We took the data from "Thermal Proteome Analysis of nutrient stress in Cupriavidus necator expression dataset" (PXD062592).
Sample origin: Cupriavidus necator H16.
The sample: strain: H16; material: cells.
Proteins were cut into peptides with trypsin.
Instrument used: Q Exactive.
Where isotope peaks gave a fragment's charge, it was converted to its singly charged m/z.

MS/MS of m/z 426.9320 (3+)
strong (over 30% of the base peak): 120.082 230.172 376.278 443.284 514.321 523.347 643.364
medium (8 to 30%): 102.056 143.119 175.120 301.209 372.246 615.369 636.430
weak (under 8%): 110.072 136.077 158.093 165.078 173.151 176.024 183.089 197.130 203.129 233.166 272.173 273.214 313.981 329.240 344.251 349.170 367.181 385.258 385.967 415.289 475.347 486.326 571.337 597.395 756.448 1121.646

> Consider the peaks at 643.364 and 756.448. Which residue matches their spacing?
Gap of 113.084 observed, consistent with residue mass 113.084 for leucine or isoleucine (L/I).

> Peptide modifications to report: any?
Yes. To be listed: a TMT 6/10/11-plex tag on the N-terminus and a TMT 6/10/11-plex tag on K8.

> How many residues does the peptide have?
8 residues in total.

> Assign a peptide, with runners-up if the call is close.
1. [TMT6plex]-AAAAEIFK[TMT6plex] (very strong, 99%)

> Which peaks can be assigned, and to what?
- 523.347: y2
- 376.278: y1
- 643.364: b5
- 120.082: F immonium
- 514.321: b4
- 443.284: b3
- 230.172: cleaved tag
- 372.246: b2
- 102.056: E immonium
- 615.369: a5
- 301.209: b1
- 636.430: y3
- 486.326: a4
- 415.289: a3
- 344.251: a2
- 273.214: a1
- 756.448: b6